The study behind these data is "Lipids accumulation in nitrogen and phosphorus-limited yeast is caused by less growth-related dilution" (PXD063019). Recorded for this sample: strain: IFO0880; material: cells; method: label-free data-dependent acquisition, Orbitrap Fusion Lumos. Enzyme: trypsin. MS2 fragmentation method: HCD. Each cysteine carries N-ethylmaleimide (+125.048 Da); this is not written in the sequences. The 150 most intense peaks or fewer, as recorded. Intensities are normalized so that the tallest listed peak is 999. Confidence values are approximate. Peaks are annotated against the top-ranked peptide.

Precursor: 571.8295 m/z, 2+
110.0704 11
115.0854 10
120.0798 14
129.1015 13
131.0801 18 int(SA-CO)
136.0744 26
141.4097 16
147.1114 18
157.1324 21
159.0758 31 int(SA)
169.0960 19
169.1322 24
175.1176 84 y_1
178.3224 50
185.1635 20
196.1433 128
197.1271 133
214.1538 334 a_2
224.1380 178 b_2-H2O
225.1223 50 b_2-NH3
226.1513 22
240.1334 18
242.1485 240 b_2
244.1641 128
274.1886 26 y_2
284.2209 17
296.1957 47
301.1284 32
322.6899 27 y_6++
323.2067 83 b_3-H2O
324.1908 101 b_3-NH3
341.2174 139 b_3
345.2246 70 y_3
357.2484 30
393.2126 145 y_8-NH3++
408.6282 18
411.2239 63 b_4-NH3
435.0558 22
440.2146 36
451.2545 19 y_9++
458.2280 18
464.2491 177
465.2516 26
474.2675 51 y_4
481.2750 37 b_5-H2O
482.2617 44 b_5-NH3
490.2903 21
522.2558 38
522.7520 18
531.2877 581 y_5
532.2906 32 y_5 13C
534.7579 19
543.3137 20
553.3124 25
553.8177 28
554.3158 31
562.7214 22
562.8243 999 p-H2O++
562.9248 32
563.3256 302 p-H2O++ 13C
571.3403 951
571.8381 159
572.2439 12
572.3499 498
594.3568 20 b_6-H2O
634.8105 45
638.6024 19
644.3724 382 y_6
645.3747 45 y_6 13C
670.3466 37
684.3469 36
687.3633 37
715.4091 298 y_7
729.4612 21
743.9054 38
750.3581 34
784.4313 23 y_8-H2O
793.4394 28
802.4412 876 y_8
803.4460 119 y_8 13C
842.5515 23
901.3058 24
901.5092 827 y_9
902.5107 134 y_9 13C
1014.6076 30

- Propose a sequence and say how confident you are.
    QLVSAIGEAVR, 99%

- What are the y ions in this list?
  y1, y2, y3, y4, y5, y6, y7, y8 and y9.

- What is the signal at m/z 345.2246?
  At m/z 345.2246: y_3, corresponding to the last 3 residues (AVR), charge 1+.

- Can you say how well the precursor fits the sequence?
  The error is -0.9 ppm relative to the theoretical m/z of 571.8300.

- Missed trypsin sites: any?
  None were missed.